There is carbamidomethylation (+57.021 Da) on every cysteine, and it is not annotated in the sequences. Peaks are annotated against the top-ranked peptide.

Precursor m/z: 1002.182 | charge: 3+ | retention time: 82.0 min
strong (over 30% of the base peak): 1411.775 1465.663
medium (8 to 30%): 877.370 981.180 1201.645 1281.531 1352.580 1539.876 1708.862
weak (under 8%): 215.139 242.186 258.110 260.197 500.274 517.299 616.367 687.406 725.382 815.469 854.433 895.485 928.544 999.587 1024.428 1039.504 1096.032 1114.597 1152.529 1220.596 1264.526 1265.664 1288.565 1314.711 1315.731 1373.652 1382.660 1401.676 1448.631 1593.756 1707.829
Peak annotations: 260.197: y2 +IK, 517.299: y4 +QE, 616.367: y5 +V, 687.406: y6 +A, 815.469: y7 +Q, 928.544: y8 +I, 999.587: y9 +A, 1114.597: y10 +D, 1201.645: y11 +S, 1314.711: y12 +I, 1411.775: y13 +P, 1539.876: y14 +K, 242.186: b2 +KL, 877.370: b8, 1024.428: b9 +F, 1281.531: b11 +QE, 1352.580: b12 +A, 1465.663: b13 +I, 1593.756: b14 +K, 500.274: y4-NH3, 1373.652: y25-NH3^2+, 1264.526: b11-NH3, 1448.631: b13-NH3, 258.110: internal QE
Possible identities: {"KLDM(ox)NSGDFQEAIKPISDAIQAVQEIK": "99%"}
Formula: C130H214N34O45S
Theoretical neutral mass: 3003.5223 Da
Share of listed intensity explained: 79%
Protein: Adenylyl cyclase-associated protein (SMACR_01847, A0A8S9A8E0)
Position in protein: 122-148
Organism: Sordaria macrospora
Residues the ladder does not order: K1-L2, D3-D8, Q10-E11, Q24-E25, I26-K27

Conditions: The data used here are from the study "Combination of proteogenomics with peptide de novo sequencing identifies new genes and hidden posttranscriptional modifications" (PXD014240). Origin (species): Sordaria macrospora. Recorded for this sample: strain: R19027 (wild type); genotype: wild type; genome: PRJNA391581; material: mycelium; time: 7 days; medium: BMM liquid medium; method: trypsin digestion, pH 8. Protease used: trypsin.